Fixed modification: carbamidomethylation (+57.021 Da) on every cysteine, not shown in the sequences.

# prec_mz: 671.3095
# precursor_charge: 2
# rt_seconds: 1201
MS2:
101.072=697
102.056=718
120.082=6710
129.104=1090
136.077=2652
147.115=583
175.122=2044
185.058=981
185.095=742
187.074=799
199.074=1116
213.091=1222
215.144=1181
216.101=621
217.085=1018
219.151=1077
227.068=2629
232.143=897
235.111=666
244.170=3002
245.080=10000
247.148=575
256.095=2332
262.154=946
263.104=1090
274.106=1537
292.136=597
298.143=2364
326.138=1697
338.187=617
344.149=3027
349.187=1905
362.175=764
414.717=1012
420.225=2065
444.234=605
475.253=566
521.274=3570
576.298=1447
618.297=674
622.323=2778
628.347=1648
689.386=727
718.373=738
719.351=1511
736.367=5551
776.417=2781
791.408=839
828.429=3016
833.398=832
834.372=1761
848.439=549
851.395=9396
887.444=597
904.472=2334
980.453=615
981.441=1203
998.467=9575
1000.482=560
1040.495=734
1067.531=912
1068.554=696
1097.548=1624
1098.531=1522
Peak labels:
102.056	immonium E
175.122	y1
187.074	b2
232.143	y2
274.106	a3
414.717	y8++
828.429	y8
981.441	b10
1040.495	y10
Hits:
1) GEDPDPDAAIEGR, probability 60%
2) another sequence or form, probability 40%
Measured neutral mass: 1340.604 Da

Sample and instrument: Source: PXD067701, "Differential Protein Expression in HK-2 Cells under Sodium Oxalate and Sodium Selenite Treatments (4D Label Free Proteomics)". The sample originates from Homo sapiens. Digest: trypsin. Instrument: Q Exactive (fragmentation by HCD).